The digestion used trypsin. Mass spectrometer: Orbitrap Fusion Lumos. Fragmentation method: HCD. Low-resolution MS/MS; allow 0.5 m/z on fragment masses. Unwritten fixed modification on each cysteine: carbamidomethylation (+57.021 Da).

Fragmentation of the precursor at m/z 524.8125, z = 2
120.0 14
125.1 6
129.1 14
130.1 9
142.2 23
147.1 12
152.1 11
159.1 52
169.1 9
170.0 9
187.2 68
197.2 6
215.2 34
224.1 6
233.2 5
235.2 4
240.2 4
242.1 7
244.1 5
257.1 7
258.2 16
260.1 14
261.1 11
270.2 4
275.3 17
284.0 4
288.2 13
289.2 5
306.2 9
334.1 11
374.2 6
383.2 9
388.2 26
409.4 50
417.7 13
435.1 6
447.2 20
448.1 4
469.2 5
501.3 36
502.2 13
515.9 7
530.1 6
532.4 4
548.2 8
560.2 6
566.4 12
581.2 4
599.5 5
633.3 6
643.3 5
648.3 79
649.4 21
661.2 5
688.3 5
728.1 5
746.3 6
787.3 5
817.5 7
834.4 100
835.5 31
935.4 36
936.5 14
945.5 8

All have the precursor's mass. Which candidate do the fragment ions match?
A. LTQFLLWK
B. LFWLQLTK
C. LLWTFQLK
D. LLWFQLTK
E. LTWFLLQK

Best fit: E

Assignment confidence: 99%
Fragment assignments: 834.4 (y6), 648.3 (y5), 187.2 (a2), 159.1 (Imm-W), 501.3 (y4), 935.4 (y7), 215.2 (b2), 835.5 (y6 13C), 388.2 (y3), 649.4 (y5 13C), 275.3 (y2), 258.2 (y2-NH3), 120.0 (Imm-F), 129.1 (y1-H2O), 936.5 (y7 13C), 417.7 (y6++), 502.2 (y4 13C), 147.1 (y1), 383.2 (b3-H2O), 548.2 (b4), 515.9 (precursor-H2O++), 817.5 (y6-NH3), 257.1 (y2-H2O), 197.2 (b2-H2O), 633.3 (a5), 530.1 (b4-H2O), 643.3 (b5-H2O), 661.2 (b5)